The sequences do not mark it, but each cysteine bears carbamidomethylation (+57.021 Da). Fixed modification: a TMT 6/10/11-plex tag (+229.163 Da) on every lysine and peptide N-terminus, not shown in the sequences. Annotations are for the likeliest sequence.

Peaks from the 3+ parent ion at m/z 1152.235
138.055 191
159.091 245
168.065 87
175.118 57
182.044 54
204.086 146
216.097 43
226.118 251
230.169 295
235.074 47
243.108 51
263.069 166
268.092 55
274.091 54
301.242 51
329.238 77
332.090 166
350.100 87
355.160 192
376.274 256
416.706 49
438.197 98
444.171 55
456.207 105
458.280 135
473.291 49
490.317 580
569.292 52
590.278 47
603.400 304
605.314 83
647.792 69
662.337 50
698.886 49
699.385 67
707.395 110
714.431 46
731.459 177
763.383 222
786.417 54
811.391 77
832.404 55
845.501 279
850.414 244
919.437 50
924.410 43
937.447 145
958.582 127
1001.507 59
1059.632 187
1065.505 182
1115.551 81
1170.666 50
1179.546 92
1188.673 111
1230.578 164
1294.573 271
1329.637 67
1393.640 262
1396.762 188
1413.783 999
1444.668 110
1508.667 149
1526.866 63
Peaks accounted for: y1 +K 376.27; y2 +N 490.32; y3 +I 603.40; y4 +Q 731.46; y5 +N 845.50; y6 +L 958.58; y7 +T 1059.63; y8 +E 1188.67; y10 +PQ 1413.78; y10++ 707.40; y11 +I 1526.87; b1 +V 329.24; b2 +E 458.28; b3 +M[Oxidation] 605.31; b4 +G 662.34; b5 +T 763.38; b6 +S 850.41; b7 +S 937.45; b8 +Q 1065.51; b9 +N 1179.55; b10 +D 1294.57; b11 +V 1393.64; b12 +D 1508.67; y2-NH3 473.29; y4-NH3 714.43; y8-H2O 1170.67; y10-NH3 1396.76; y10-NH3++ 698.89; b5-CH4SO 699.39; b6-CH4SO 786.42; b6-H2O 832.40; b7-H2O 919.44; b8-CH4SO 1001.51; b9-CH4SO 1115.55; b10-CH4SO 1230.58; b11-CH4SO 1329.64; b12-CH4SO 1444.67; a1 301.24; int. SQ 216.10; int. PQ 226.12; int. M[Oxidation]S 235.07; int. QN 243.11; int. DM[Oxidation] 263.07; int. DM[Oxidation]S-H2O 332.09; int. DM[Oxidation]S 350.10; int. PQE 355.16; int. NDVD 444.17; int. PQET 456.21; int. PQETL 569.29; imm W 159.09; tag ion 230.17
Call: VEM[Oxidation]GTSSQNDVDM[Oxidation]SWIPQETLNQINK, firm
Molecular formula: C140[13C]8H238N36[15N]2O52S2; Calculated mass: 3453.6798 Da; Protein: Translocon-associated protein subunit alpha (SSR1, P43307); Protein positions: 241-266; Neutral mass: 3453.683 Da

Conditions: Sample organism: Homo sapiens. Experimental condition: material: cells; medium: IMDM with GlutaMAX and 10% fetal bovine serum; extract: pSer/pThr phosphopeptides (Ti4+-IMAC). enzyme=trypsin. Run on Q Exactive Plus, fragmented with HCD.